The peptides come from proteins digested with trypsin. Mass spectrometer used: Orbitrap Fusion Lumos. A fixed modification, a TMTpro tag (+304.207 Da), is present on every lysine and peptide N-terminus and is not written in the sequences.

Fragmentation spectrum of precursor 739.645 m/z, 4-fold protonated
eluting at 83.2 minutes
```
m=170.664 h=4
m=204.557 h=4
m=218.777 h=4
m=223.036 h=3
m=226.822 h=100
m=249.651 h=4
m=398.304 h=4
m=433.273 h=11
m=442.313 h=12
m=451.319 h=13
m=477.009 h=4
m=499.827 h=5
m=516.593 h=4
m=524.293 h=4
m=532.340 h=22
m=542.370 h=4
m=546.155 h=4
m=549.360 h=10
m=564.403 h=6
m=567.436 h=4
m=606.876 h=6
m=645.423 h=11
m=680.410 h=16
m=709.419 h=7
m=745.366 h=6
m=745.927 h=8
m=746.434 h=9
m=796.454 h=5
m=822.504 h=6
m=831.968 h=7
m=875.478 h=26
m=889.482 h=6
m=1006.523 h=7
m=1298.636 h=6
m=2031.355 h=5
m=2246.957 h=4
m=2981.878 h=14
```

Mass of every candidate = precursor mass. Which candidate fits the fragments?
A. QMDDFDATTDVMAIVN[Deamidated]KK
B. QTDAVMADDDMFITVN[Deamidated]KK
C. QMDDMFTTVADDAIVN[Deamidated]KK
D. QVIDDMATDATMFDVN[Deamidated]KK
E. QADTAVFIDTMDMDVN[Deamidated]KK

The answer is D.

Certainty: 99%
Fragment annotation: 433.273 (b(1)), 442.313 (y(2)++), 451.319 (y(1)), 499.827 (y(3)++), 532.340 (b(2)), 549.360 (y(4)++), 606.876 (y(5)++), 645.423 (b(3)), 680.410 (y(6)++), 745.927 (y(7)++), 746.434 (y(7)++ isotope), 796.454 (y(8)++), 831.968 (y(9)++), 875.478 (b(5)), 889.482 (y(10)++), 1006.523 (b(6))